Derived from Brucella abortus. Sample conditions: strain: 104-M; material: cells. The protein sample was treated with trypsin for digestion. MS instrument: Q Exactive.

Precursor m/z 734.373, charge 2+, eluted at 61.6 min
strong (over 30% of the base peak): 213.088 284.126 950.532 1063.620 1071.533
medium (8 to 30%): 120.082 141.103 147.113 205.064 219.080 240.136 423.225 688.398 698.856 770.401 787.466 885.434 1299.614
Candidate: APDISVDYAIFEK - high
Calculated mass: 1466.7293 Da
Cleavages seen: 7 of 12
Protein's organism: Brucella abortus
Stretches of unproven order: P2-D3, S5-V6, Y8-I10, F11-E12
Ion assignments: 1071.533 [y_9], 284.126 [b_3], 213.088 [int PD], 770.401 [y_6], 885.434 [y_7], 423.225 [y_3], 698.856 [y_12++], 120.082 [F immonium], 147.113 [y_1], 141.103 [a_2]